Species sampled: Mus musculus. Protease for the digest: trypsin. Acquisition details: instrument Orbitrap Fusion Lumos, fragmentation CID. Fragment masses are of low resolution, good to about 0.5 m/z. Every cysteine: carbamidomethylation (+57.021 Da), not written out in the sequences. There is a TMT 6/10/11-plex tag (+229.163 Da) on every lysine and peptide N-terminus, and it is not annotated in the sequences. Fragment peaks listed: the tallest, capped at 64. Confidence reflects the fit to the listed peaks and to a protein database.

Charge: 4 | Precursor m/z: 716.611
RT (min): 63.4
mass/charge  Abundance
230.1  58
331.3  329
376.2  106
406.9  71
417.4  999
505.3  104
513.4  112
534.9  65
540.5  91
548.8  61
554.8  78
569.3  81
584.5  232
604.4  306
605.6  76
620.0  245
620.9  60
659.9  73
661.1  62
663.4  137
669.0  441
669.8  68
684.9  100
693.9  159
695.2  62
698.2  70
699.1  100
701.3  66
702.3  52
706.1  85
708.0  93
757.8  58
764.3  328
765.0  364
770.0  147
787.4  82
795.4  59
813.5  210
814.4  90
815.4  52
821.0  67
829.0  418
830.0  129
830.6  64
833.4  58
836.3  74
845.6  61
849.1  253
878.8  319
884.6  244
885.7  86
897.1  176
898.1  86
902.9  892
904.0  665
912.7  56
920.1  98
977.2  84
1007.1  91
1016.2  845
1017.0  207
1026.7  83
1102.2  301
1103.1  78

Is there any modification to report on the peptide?
None to report.

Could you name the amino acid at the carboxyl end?
Lysine (K)

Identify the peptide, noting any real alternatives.
TVRPEVNAAASSDEVCDGDREK - 99%

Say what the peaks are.
331.3 b1, 376.2 y1, 406.9 b5++, 417.4 y5++, 505.3 y2, 513.4 b7++, 548.8 b8++, 554.8 y7++, 569.3 b3-NH3, 584.5 b9++, 604.4 y8++, 620.0 b10++, 663.4 b11++, 669.0 y9++, 684.9 y17+++, 764.3 b13++, 770.0 y11++, 787.4 b20+++, 795.4 b5-NH3, 813.5 y12++, 829.0 b14++, 833.4 y5, 849.1 y13++, 878.8 b15++, 884.6 y14++, 920.1 y15++, 977.2 y16++, 1007.1 b17-H2O++, 1016.2 b17++, 1026.7 y17++, 1102.2 b19++

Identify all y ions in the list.
y1, y2, y5, y7, y8, y9, y11, y12, y13, y14, y15, y16 and y17.

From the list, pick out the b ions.
b1, b5, b7, b8, b9, b10, b11, b13, b14, b15, b17, b19 and b20.